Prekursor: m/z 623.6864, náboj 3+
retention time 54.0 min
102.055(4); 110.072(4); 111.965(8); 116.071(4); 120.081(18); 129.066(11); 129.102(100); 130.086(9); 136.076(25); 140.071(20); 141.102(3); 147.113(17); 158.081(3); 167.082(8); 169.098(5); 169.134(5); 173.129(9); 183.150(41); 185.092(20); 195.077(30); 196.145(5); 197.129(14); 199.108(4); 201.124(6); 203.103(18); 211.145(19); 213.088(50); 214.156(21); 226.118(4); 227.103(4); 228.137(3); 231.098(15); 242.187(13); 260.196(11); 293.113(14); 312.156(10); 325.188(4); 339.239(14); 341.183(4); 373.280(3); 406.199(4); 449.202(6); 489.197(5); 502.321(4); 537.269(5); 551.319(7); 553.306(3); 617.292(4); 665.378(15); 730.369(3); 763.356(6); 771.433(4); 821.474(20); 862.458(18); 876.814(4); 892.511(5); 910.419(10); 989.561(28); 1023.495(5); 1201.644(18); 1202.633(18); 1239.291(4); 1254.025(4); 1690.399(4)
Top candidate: ETVPLKPDPAGVYEILK
How sure: 99%
Lower-ranked matches: -
Modifications: none
Matched intensity: 56%
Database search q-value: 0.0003
Residues the ladder does not order: E1-T2, V3-K6, P7-D8, G11-V12
Fragment ions:
* 102.055 = a1+
* 129.102 = y1-H2O+
* 130.086 = y1-NH3+
* 136.076 = imm(Y)
* 147.113 = y1+
* 203.103 = a2+
* 213.088 = b2-H2O+
* 226.118 = internal-PAG
* 231.098 = b2+
* 242.187 = y2-H2O+
* 260.196 = y2+
* 312.156 = b3-H2O+
* 325.188 = internal-PAGV
* 339.239 = internal-PLK
* 341.183 = internal-KPD
* 373.280 = y3+
* 406.199 = internal-YEI
* 449.202 = internal-GVYE
* 502.321 = y4+
* 537.269 = internal-PDPAGV
* 551.319 = internal-PLKPD
* 617.292 = internal-PAGVYE
* 665.378 = y5+
* 821.474 = y7+
* 862.458 = b8-H2O+
* 892.511 = y8+
* 989.561 = y9+
* 1201.644 = y11+

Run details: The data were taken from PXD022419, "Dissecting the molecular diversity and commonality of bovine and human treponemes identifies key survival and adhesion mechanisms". Protease used: trypsin. Acquisition instrument: Q Exactive.